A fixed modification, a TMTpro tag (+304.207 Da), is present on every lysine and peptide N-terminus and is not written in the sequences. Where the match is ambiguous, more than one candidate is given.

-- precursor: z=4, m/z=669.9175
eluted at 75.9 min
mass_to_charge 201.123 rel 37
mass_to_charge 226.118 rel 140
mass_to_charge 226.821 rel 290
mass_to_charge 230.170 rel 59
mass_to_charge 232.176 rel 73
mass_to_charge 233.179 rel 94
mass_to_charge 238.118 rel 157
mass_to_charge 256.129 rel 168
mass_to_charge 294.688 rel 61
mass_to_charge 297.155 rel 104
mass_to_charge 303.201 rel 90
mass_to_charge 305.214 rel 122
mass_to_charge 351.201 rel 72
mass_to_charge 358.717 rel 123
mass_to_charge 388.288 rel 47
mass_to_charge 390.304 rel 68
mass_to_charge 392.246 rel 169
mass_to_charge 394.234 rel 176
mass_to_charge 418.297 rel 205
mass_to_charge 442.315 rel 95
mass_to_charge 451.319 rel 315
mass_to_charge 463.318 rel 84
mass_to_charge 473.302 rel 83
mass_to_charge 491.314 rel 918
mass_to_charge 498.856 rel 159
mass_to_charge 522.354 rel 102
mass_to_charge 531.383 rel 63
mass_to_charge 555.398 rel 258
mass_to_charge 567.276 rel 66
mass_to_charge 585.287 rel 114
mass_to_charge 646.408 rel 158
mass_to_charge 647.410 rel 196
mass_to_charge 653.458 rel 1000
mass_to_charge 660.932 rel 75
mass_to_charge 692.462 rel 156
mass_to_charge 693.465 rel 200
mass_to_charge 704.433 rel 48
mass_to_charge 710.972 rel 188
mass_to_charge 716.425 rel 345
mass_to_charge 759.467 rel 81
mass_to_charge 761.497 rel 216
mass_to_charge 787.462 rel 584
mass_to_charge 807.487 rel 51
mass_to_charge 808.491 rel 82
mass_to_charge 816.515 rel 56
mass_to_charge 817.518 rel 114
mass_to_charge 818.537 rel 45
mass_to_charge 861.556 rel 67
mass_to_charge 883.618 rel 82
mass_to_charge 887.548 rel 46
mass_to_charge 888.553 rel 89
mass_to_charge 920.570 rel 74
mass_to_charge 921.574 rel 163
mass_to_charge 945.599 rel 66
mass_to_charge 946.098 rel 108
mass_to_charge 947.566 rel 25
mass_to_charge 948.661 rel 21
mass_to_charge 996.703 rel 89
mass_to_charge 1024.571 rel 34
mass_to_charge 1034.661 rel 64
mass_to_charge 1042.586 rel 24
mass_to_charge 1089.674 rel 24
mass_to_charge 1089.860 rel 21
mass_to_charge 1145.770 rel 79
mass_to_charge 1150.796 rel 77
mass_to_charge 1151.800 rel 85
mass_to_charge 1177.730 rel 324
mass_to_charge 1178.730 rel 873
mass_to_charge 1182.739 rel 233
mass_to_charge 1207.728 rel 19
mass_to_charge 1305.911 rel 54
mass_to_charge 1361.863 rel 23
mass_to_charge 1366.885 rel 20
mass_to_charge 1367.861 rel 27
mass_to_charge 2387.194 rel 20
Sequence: SVPQAPASLTDPVILKK, near certain
Elemental formula: C104[13C]21H213N23[15N]6O33
Mass error: +0.1 ppm
Intensity explained: 54%
Backbone bonds with an ion: 13 of 16
Protein: Uncharacterized protein (Bd0274, Q6MR27)
Position in protein: 183-199
Organism: Bdellovibrio bacteriovorus
Order not shown by the fragments: P3-Q4, P6-A7, P12-V13
Fragment ions: internal-SL = 201.123, internal-PQ = 226.118, internal-PAS-H2O = 238.118, internal-PAS = 256.129, internal-PQA = 297.155, cleaved tag = 305.214, b1 = 392.246, y2 2+ = 442.315, y1 = 451.319, a2 = 463.318, b2-H2O = 473.302, b2 = 491.314, y3 2+ = 498.856, y4 2+ = 555.398, internal-PASLTD = 585.287, y6 2+ = 653.458, y7 2+ = 710.972, b4 = 716.425, a5 = 759.467, y8 2+ = 761.497, b5 = 787.462, y10 2+ = 861.556, y2 = 883.618, y11-NH3 2+ = 888.553, y12 2+ = 945.599, y12 2+ 13C = 946.098, y3 = 996.703, b8-H2O = 1024.571, b8 = 1042.586, y6 = 1305.911

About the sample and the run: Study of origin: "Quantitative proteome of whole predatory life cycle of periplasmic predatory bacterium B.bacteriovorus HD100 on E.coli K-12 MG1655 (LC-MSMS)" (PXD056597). Organism: Bdellovibrio bacteriovorus HD100. Experimental condition: strain: HD100 and K-12 MG1655; material: cell pellet; genotype: wild type; medium: Ca/HEPES buffer. The peptides come from proteins digested with trypsin. Spectra from Orbitrap Fusion Lumos.